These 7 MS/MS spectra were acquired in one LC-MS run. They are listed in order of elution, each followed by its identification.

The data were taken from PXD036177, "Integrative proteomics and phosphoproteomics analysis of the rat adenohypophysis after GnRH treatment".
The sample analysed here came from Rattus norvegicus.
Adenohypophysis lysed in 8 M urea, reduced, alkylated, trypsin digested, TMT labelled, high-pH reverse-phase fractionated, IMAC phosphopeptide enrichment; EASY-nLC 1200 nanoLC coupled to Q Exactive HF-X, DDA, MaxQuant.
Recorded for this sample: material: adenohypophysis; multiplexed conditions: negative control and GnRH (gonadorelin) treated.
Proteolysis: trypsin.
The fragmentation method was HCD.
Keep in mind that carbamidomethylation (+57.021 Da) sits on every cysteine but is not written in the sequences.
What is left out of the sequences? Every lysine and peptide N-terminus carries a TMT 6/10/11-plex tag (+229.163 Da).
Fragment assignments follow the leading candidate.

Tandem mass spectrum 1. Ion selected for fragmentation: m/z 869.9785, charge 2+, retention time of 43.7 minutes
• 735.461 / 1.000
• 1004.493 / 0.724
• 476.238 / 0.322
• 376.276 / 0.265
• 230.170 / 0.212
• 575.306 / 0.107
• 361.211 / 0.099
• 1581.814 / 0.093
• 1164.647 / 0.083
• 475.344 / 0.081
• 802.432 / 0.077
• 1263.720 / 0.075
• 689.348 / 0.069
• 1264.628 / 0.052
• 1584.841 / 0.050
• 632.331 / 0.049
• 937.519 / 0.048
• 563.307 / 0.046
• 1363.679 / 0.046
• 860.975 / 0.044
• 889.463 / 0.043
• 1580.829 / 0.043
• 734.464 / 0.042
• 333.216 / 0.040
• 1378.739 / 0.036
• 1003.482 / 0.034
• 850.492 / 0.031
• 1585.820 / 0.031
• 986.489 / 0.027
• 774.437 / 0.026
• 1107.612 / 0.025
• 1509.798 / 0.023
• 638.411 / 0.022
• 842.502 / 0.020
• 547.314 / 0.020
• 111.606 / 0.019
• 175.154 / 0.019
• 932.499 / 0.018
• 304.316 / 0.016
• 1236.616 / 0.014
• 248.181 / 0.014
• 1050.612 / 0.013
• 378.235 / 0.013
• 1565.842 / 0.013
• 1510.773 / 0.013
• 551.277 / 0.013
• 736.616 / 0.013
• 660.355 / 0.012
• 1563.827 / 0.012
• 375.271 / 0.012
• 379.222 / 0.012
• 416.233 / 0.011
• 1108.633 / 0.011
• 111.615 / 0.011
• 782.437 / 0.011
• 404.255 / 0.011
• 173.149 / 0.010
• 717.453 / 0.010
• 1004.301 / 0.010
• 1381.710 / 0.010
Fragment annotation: {"376.276": "y1+ +K", "475.344": "y2+ +V", "638.411": "y3+ +Y", "735.461": "y4+ +P", "850.492": "y5+ +D", "937.519": "y6+ +S", "1050.612": "y7+ +L", "1164.647": "y9+ +GG", "1263.720": "y10+ +V", "1378.739": "y11+ +D", "361.211": "b1+ +M", "476.238": "b2+ +D", "575.306": "b3+ +V", "632.331": "b4+ +G", "689.348": "b5+ +G", "802.432": "b6+ +L", "889.463": "b7+ +S", "1004.493": "b8+ +D", "1363.679": "b11+ +PYV", "717.453": "y4-H2O+", "986.489": "b8-H2O+", "333.216": "a1+", "547.314": "a3+", "774.437": "a6+", "860.975": "p-H2O++", "230.170": "whole tag"}
Top hit: MDVGGLSDPYVK
Confidence: near certain
Other candidates: n/a
PTMs: only the fixed ones
Formula: C72[13C]8H129N15[15N]2O23S
Bonds covered: 11 of 11

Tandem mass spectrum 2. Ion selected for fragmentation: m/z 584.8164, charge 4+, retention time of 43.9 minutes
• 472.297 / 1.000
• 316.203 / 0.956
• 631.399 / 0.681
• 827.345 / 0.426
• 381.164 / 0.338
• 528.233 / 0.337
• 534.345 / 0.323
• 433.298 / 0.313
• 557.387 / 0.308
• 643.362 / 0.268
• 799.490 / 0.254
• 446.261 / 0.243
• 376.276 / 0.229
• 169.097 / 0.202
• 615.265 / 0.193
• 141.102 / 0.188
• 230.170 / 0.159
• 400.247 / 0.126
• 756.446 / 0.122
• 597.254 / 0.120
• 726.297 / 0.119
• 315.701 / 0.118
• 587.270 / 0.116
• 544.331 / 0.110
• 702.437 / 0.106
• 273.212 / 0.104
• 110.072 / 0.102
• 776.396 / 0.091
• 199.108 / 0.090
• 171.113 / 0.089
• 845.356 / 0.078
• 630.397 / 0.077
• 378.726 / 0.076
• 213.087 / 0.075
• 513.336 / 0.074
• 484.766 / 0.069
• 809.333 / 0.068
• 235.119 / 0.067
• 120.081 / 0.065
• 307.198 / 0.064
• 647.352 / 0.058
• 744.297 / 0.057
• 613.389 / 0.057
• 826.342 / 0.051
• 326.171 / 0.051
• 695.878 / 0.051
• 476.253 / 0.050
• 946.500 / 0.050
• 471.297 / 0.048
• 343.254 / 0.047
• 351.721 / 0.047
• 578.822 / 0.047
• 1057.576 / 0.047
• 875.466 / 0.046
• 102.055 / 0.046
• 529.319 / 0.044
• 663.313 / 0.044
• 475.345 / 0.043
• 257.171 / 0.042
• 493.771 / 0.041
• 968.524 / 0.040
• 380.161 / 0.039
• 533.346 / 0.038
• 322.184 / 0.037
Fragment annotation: {"376.276": "y1+ +K", "513.336": "y2+ +H", "257.171": "y2++", "578.822": "y8++", "695.878": "y10++ +PH", "663.313": "b3+ +CWS", "776.396": "b4+ +L", "875.466": "b5+ +V", "946.500": "b6+ +A", "647.352": "b9++ +PHL", "102.055": "immonium E", "110.072": "immonium H", "230.170": "whole tag"}
Top hit: CWSLVAPHLVEAACHK
Confidence: very likely
Other candidates: n/a
PTMs: only the fixed ones
Formula: C99[13C]8H168N26[15N]2O26S2
Bonds covered: 8 of 15

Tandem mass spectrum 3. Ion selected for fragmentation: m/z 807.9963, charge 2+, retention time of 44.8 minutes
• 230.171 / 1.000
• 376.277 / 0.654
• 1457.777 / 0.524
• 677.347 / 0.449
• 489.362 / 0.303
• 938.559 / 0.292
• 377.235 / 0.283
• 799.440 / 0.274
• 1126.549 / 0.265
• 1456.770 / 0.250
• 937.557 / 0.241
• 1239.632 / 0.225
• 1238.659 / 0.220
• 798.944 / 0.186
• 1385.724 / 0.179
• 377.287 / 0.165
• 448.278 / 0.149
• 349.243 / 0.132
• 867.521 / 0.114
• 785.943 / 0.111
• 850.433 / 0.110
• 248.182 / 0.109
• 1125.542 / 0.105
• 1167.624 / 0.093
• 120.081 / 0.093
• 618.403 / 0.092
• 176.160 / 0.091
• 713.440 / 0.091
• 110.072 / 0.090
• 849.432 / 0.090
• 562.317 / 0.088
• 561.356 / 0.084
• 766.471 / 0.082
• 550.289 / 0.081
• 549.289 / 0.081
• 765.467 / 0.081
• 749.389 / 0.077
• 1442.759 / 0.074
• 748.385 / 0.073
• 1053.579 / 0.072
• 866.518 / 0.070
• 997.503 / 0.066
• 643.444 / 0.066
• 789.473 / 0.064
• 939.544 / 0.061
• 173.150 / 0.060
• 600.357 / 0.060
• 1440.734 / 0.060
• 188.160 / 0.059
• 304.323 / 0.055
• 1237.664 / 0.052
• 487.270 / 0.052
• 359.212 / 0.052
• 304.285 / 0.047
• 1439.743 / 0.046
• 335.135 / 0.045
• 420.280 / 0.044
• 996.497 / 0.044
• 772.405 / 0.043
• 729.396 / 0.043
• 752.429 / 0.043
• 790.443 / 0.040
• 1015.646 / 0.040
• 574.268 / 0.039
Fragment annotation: {"376.277": "y1+ +K", "561.356": "y3+ +GQ", "789.473": "y5+ +EV", "1015.646": "y7+ +LI", "359.212": "b1+ +E", "487.270": "b2+ +Q", "600.357": "b3+ +L", "713.440": "b4+ +L", "937.557": "b6-H2O+", "230.171": "whole tag"}
Top hit: EQLLIEVGQK
Confidence: very likely
Other candidates: n/a
PTMs: only the fixed ones
Formula: C67[13C]8H129N15[15N]2O21
Bonds covered: 7 of 9
Protein: Activating signal cointegrator 1 complex subunit 3 (Ascc3, F1LPQ2)

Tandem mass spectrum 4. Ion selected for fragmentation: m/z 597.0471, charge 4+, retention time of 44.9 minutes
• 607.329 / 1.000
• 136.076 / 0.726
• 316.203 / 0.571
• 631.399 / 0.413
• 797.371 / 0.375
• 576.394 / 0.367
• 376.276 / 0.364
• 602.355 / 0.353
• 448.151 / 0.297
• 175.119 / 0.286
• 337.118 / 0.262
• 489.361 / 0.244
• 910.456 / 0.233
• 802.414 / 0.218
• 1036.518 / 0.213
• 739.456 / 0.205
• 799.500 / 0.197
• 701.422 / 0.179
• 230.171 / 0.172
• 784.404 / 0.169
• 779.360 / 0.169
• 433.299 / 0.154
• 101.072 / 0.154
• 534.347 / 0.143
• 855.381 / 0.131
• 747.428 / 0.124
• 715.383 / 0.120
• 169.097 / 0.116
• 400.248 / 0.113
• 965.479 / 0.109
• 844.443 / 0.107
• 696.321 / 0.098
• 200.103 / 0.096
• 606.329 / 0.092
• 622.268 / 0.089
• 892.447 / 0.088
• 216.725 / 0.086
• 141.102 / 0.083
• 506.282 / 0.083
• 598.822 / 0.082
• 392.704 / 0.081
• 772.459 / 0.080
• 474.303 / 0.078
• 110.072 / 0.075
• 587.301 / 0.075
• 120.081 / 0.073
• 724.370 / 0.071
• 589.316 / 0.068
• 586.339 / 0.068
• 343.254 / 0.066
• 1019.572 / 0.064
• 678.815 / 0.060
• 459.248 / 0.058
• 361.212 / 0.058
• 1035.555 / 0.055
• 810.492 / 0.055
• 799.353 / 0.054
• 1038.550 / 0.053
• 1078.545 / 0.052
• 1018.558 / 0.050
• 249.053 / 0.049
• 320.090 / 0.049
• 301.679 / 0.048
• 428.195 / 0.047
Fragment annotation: {"175.119": "y1+ +R", "459.248": "y3+ +FH", "587.301": "y4+ +Q", "724.370": "y5+ +H", "622.268": "y10++", "678.815": "y11++ +L", "361.212": "b1+ +M", "474.303": "b2+ +L", "602.355": "b3+ +Q", "701.422": "b4+ +V", "772.459": "b5+ +A", "101.072": "immonium Q", "110.072": "immonium H", "120.081": "immonium F", "230.171": "whole tag"}
Top hit: MLQVAQELSGEDMHQFHR
Confidence: very likely
Other candidates: n/a
PTMs: only the fixed ones
Formula: C99[13C]4H162N29[15N]O31S2
Bonds covered: 11 of 17
Protein: Translin-associated protein X (Tsnax, Q9JHB5)

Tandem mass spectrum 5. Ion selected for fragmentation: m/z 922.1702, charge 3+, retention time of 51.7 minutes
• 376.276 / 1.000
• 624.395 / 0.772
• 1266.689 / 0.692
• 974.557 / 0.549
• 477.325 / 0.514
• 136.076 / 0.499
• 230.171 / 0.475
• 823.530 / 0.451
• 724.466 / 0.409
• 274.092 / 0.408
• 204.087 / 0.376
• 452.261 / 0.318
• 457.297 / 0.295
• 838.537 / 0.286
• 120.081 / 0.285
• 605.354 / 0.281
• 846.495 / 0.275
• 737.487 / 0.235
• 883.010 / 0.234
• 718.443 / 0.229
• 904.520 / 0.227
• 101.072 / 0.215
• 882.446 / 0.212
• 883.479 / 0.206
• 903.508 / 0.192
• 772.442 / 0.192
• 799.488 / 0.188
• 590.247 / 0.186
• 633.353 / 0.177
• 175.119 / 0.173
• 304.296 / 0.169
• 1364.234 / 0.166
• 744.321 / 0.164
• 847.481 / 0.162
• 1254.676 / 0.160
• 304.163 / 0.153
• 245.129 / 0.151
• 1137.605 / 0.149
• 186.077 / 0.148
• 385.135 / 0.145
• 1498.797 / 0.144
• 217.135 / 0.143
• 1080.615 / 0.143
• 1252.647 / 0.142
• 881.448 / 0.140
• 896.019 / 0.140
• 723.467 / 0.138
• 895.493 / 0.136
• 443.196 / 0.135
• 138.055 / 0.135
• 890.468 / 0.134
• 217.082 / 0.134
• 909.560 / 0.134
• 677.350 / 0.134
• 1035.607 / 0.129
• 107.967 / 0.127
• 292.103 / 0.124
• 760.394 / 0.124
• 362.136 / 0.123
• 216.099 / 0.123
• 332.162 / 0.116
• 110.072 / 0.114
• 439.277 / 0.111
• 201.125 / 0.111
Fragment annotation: {"376.276": "y1+ +K", "477.325": "y2+ +T", "624.395": "y3+ +F", "737.487": "y4+ +L", "838.537": "y5+ +T", "909.560": "y6+ +A", "1254.676": "y9+ +SEE", "1498.797": "y11+ +PF", "457.297": "b2+ +NL", "724.466": "b5+ +PGL", "823.530": "b6+ +V", "1080.615": "b8+ +QE", "1266.689": "b10+ +GE", "332.162": "PFS internal", "590.247": "PFSEE internal", "101.072": "immonium Q", "120.081": "immonium F", "230.171": "whole tag"}
Top hit: NLPGLVQEGEPFSEEATLFTK
Confidence: near certain
Other candidates: n/a
PTMs: only the fixed ones
Formula: C120[13C]8H200N26[15N]2O39
Bonds covered: 12 of 20
Protein: Staphylococcal nuclease domain-containing protein 1 (Snd1, Q66X93)

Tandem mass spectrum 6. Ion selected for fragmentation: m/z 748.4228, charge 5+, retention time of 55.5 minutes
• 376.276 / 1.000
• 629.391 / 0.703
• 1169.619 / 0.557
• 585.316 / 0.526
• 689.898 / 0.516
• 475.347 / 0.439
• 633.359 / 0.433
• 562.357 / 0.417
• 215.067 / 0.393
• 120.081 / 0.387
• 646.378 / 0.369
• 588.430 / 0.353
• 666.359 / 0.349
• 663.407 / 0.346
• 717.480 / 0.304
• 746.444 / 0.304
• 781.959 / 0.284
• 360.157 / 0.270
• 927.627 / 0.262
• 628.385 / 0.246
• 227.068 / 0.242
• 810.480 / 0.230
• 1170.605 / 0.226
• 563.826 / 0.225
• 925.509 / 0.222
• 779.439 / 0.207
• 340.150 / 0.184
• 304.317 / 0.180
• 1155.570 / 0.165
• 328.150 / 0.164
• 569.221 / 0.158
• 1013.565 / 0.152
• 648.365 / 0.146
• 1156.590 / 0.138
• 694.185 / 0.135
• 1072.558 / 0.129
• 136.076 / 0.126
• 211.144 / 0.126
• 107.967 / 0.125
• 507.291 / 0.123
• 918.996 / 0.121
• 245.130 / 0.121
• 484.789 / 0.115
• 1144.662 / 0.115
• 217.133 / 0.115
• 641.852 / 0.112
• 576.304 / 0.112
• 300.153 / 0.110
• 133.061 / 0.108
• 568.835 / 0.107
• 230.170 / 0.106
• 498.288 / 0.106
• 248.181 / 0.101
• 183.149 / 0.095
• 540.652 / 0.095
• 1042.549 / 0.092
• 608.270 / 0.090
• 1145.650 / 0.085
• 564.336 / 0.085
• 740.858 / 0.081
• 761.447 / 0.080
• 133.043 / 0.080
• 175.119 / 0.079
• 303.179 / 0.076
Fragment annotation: {"376.276": "y1+ +K", "475.347": "y2+ +V", "588.430": "y3+ +I", "717.480": "y4+ +E", "648.365": "y30^5", "484.789": "b7++", "568.835": "b9++ +PA", "633.359": "b10++ +E", "689.898": "b11++ +I", "746.444": "b12++ +L", "781.959": "b13++ +A", "810.480": "b14++ +G", "918.996": "b16++ +GC", "120.081": "immonium F", "133.043": "immonium C(cam)", "230.170": "whole tag"}
Top hit: RDGSIPLPAEILAGGCAGGSQVIFTNPLEIVK
Confidence: very likely
Other candidates: n/a
PTMs: only the fixed ones
Formula: C161[13C]8H279N41[15N]2O49S
Bonds covered: 13 of 31
Protein: Electrogenic aspartate/glutamate antiporter SLC25A12, mitochondrial (Slc25a12, F1LX07)

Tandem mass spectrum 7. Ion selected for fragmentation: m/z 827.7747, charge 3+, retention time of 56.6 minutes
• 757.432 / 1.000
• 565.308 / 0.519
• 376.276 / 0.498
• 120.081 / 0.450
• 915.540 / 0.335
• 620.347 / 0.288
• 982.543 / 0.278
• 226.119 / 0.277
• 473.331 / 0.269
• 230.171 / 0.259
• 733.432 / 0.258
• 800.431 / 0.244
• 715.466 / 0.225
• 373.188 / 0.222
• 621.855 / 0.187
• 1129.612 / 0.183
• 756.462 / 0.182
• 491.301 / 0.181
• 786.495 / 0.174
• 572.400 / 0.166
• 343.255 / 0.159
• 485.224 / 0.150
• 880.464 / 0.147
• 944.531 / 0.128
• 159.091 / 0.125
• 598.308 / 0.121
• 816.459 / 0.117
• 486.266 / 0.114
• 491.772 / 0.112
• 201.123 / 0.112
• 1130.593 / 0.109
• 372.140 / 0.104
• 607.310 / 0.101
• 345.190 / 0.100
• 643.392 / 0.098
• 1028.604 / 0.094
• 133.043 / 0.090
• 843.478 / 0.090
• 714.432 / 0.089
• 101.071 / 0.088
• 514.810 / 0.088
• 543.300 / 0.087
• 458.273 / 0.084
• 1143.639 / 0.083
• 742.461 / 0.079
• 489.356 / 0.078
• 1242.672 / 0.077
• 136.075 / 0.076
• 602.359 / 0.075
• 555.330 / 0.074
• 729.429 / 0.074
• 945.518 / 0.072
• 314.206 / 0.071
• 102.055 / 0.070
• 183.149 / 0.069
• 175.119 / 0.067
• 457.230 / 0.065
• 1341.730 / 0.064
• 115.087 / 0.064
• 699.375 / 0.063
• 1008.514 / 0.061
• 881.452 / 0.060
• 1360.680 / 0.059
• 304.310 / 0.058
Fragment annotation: {"376.276": "y1+ +K", "491.301": "y2+ +D", "620.347": "y3+ +E", "733.432": "y4+ +L", "880.464": "y5+ +M[Oxidation]", "1008.514": "y6+ +Q", "343.255": "b1+ +L", "715.466": "b5+", "786.495": "b6+ +A", "915.540": "b7+ +E", "1028.604": "b8+ +L", "1143.639": "b9+ +D", "1360.680": "b11+ +GC", "944.531": "y6-CH4SO+", "473.331": "a3+", "101.071": "immonium Q", "102.055": "immonium E", "133.043": "immonium C(cam)", "230.171": "whole tag"}
Top hit: LASTLAELDGCLQM[Oxidation]LEDK
Confidence: near certain
Other candidates: n/a
PTMs: oxidation on M14
Formula: C100[13C]8H183N23[15N]2O36S2
Bonds covered: 13 of 17
Protein: glutathione transferase (Gstt3, A0A8I6GKZ0)